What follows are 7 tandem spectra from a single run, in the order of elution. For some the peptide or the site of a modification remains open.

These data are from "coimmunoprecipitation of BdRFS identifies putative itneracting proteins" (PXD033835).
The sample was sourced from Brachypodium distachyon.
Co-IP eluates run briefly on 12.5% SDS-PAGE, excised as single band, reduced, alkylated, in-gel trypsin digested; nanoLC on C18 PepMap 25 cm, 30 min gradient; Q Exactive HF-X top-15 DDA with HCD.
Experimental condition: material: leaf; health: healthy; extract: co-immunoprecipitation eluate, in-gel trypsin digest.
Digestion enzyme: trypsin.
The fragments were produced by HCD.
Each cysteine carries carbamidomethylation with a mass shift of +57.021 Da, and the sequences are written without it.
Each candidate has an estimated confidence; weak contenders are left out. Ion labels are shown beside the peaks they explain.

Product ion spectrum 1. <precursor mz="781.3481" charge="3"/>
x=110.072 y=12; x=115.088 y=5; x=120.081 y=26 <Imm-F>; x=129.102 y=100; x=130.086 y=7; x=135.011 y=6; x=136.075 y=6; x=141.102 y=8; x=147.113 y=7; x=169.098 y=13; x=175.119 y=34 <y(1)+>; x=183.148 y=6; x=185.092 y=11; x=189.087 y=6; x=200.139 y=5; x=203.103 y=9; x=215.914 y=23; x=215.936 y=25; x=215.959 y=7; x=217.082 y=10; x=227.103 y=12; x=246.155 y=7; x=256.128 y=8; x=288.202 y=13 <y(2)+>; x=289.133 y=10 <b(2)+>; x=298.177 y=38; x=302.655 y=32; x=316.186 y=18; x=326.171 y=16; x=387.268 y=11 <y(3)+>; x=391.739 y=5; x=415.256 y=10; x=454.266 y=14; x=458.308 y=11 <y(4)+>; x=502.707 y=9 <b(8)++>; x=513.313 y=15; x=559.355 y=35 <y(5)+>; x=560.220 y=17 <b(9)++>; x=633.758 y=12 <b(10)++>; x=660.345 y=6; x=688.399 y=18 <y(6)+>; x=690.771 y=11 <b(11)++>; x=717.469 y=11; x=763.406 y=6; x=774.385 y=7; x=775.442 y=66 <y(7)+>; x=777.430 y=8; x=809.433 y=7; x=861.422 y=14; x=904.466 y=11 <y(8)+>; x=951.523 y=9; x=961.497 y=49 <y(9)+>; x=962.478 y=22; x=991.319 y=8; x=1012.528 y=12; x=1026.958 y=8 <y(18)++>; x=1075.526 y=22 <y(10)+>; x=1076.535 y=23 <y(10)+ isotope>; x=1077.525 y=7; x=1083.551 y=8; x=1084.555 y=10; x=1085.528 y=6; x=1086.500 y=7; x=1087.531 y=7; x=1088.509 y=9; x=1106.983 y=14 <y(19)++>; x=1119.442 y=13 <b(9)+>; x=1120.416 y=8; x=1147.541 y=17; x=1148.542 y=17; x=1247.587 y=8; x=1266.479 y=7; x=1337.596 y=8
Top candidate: KCAERDEDDFNGESETAVLR picked at isotope +1 - fair, 75%; KCAERDEDDFN[Deamidated]GESETAVLR - speculative, 15%
A deamidated peptide is hard to tell from a heavier isotope of the unmodified one.
Taxon: Brachypodium distachyon

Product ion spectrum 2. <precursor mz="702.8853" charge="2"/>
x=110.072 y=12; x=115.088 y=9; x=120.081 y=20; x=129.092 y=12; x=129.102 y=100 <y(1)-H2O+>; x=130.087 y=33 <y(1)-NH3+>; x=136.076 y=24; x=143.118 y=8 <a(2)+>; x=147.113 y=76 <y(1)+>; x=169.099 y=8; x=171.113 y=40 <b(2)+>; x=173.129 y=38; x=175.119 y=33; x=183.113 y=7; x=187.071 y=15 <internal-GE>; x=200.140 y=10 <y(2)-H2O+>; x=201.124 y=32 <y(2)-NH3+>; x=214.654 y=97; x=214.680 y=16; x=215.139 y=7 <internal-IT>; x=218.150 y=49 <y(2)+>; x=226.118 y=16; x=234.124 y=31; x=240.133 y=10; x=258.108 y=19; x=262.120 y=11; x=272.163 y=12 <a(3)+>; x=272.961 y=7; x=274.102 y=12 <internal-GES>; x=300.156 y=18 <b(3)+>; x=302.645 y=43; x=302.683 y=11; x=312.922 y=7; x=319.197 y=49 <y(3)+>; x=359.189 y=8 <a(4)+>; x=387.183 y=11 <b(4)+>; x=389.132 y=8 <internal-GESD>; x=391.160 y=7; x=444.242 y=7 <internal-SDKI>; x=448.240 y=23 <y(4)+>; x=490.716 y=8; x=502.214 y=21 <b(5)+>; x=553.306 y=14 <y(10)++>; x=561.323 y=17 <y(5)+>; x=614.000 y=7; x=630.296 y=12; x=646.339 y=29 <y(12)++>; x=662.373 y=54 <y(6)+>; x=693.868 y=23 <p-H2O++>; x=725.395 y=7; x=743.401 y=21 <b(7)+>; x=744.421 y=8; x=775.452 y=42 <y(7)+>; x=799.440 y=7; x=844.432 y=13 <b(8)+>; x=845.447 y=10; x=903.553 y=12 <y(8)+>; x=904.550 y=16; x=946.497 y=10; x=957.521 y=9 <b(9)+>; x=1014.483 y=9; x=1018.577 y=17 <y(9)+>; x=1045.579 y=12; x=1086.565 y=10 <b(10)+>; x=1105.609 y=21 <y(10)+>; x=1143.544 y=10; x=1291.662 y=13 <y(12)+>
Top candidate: LGESDKITLETAK - firm, 99%
Mods: none; Error: +3.8 ppm; Taxon: Brachypodium distachyon; Stretches of unproven order: none

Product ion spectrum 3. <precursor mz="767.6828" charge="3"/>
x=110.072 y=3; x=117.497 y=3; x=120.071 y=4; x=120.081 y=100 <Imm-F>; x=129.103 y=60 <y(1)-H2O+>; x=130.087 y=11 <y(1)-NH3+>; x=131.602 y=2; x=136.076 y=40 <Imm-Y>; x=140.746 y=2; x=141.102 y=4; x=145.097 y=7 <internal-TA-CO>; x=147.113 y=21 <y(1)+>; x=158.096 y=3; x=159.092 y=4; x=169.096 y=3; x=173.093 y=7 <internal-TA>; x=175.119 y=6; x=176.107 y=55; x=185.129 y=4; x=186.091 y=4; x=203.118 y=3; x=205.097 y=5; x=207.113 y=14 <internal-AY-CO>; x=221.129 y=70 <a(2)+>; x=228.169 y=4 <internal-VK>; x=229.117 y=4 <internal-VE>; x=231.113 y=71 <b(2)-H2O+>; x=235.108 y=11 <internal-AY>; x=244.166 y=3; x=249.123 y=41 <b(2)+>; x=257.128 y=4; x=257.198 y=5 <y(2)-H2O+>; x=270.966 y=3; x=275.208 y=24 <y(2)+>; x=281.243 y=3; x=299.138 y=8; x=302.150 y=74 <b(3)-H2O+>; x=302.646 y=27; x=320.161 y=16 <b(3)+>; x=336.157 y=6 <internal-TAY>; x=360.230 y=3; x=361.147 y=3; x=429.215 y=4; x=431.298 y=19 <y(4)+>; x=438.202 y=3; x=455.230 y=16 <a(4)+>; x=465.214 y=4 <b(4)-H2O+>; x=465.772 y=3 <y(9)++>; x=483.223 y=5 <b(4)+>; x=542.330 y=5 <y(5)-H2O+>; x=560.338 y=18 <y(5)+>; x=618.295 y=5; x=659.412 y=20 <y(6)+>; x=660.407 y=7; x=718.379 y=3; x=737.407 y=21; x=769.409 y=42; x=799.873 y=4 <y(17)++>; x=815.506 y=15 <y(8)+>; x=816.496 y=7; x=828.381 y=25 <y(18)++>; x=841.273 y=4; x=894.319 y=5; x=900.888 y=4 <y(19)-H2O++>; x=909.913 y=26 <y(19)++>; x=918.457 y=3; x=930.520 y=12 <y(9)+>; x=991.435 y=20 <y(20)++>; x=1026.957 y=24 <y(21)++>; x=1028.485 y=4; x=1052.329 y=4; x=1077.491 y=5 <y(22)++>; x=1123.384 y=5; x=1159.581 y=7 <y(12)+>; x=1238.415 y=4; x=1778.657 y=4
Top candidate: FTAYYGGTGSDGGDDGVVEGVKK + a sodium ion in place of a proton (+21.982 Da) (site open) - good, 90%
Taxon: Brachypodium distachyon

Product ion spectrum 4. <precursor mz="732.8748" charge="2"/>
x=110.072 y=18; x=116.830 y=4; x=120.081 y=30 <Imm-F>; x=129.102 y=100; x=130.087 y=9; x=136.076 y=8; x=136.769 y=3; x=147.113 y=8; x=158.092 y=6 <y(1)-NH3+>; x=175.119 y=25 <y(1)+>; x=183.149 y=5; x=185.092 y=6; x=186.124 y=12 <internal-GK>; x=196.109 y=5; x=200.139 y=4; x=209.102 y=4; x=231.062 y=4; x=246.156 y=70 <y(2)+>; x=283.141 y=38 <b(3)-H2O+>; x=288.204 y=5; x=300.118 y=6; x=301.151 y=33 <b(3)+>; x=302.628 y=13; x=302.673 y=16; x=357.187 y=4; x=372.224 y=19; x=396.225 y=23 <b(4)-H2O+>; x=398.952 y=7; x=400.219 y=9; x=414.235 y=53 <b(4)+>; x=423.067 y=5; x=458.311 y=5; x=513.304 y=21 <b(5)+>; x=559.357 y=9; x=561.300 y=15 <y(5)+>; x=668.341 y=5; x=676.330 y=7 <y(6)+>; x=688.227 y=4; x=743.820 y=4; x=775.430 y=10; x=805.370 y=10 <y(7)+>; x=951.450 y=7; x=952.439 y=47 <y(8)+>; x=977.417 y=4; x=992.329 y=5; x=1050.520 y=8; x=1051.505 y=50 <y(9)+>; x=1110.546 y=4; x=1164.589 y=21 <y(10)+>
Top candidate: DGKIVFEN[Deamidated]TVDAR - firm, 99%
Mods: deamidation on N8; Error: +6.4 ppm; Taxon: Brachypodium distachyon; Stretches of unproven order: D1-K3, T9-D11

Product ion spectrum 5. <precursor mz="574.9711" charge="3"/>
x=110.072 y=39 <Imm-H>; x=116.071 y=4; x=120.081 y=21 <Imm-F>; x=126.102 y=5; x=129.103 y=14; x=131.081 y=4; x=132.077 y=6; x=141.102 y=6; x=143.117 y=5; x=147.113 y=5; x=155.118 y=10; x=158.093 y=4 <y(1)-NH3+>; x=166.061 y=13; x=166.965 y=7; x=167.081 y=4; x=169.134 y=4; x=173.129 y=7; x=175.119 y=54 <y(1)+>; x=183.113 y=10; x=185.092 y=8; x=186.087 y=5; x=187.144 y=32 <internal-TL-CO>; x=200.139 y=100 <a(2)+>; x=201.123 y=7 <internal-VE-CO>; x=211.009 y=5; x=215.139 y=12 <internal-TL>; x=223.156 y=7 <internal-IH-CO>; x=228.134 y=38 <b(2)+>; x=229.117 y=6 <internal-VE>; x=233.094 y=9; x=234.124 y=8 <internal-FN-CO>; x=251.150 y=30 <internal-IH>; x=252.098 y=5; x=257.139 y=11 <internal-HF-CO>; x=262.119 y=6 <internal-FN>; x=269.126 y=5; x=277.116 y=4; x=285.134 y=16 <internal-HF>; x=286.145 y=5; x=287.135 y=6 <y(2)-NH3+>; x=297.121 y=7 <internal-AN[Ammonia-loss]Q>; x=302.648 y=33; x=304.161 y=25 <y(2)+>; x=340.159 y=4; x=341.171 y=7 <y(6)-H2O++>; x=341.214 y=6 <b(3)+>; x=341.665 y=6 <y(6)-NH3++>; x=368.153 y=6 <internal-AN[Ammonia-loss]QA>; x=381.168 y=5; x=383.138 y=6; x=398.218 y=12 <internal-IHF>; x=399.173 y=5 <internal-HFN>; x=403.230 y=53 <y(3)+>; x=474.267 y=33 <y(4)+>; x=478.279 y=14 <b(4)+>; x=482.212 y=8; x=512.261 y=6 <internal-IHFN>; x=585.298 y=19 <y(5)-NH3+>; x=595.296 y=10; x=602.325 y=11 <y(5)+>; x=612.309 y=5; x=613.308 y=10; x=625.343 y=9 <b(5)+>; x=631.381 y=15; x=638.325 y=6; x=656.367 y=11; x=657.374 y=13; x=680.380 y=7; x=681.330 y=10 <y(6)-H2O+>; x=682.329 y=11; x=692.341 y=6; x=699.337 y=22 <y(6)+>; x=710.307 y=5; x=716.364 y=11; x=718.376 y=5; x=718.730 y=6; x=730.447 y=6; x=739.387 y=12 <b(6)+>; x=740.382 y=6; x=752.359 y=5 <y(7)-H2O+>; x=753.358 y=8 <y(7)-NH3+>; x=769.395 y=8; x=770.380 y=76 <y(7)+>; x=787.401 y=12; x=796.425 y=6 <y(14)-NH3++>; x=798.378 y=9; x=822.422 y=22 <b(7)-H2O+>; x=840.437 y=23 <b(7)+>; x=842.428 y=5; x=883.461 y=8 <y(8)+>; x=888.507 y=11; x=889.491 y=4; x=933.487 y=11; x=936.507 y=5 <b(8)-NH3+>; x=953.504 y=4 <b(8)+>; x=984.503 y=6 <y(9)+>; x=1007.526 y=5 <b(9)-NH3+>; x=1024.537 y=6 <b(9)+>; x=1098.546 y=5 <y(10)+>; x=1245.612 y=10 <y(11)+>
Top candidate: NIIHFNTLAN[Ammonia-loss]QAVER - fair, 70%; NIIHFNTLANQ[Ammonia-loss]AVER - speculative, 5%; something else - speculative, 25%
The site of the modification is ambiguous.

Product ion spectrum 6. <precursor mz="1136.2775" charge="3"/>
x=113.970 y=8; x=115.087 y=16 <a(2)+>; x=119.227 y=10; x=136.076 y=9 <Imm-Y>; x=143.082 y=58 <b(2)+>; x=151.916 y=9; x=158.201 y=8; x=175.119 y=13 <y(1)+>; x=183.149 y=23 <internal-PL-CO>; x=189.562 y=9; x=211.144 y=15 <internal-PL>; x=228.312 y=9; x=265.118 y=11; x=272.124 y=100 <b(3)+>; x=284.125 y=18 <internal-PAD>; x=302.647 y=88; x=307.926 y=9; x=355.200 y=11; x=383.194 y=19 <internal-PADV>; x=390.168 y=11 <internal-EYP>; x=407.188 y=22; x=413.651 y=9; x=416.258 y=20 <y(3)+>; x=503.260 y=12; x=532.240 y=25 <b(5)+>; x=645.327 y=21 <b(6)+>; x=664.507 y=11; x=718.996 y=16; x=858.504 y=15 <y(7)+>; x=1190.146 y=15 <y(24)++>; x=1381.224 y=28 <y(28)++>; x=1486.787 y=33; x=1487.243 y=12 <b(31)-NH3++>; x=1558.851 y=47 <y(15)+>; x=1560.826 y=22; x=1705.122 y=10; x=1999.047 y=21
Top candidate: AAEYPLPADVPAAAAPDKVPSSTGASITLLDIQR picked at isotope +1 - good, 90%
Mods: none; Taxon: Brachypodium distachyon; Stretches of unproven order: Y4-P5, P7-V10, P11-V19, P20-I27, T28-D31, I32-Q33

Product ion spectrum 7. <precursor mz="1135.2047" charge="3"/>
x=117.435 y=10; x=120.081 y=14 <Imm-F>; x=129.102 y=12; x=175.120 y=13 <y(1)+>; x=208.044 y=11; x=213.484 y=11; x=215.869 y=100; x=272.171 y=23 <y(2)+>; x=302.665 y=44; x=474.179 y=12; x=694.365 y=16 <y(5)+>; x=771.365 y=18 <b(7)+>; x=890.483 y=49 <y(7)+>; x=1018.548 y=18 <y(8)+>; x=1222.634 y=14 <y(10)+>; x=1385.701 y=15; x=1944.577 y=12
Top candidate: DIGRDVDVESSSATLM[Oxidation]ETEEGFQPVFFQPR picked at isotope +1 - tentative, 60%; something else - tentative, 40%